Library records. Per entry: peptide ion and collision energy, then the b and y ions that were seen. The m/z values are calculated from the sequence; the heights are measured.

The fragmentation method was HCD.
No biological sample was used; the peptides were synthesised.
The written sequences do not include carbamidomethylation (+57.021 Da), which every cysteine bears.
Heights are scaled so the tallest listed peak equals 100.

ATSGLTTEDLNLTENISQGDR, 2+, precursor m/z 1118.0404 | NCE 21
175.1190 24 y1+
347.1674 40 y3+
430.2296 22 b5+
475.2259 100 y4+
531.2773 18 b6+
562.2579 87 y5+
632.3250 7 b7+
675.3420 16 y6+
761.3676 9 b8+
789.3849 40 y7+
876.3945 25 b9+
903.4292 13 y16++
918.4276 32 y8+
988.4820 10 y18++
989.4786 26 b10+
1019.4752 79 y9+
1031.9980 44 y19++
1082.5219 8 y20++
1103.5215 19 b11+
1132.5593 29 y10+
1216.6056 31 b12+
1246.6022 46 y11+
1317.6532 9 b13+
1359.6863 17 y12+
1474.7133 32 y13+
1603.7559 20 y14+
1673.8229 19 b16+
1704.8035 16 y15+
1805.8512 17 y16+

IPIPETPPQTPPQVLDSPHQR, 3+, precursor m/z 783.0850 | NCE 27
175.1190 2 y1+
211.1441 8 b2+
220.6219 1 y3++
269.1483 1 y4++
303.1775 1 y2+
312.6642 2 y5++
324.2282 6 b3+
370.1777 1 y6++
421.2809 1 b4+
426.7198 2 y7++
440.2365 1 y3+
476.2540 1 y8++
537.2892 5 y4+
540.2833 1 y9++
550.3235 1 b5+
588.8096 5 y10++
624.3212 10 y5+
637.3360 100 y11++
651.3712 8 b6+
687.8599 5 y12++
739.3482 10 y6+
748.4240 5 b7+
751.8892 1 y13++
800.4155 1 y14++
848.9419 11 y15++
852.4323 10 y7+
899.4658 2 y16++
951.5007 6 y8+
973.5353 7 b9+
1012.5134 13 y18++
1023.0388 1 b19++
1069.0554 1 y19++
1074.5830 26 b10+
1079.5592 3 y9+
1176.6119 12 y10+
1273.6648 8 y11+
1374.7124 1 y12+
1396.7471 1 b13+

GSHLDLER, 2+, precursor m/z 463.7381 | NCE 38
145.0608 3 b2+
175.1190 64 y1+
282.1197 30 b3+
304.1616 8 y2+
391.7114 37 y6++
417.2456 55 y3+
435.2274 6 y7++
532.2725 67 y4+
623.3148 5 b6+
645.3566 100 y5+
782.4155 6 y6+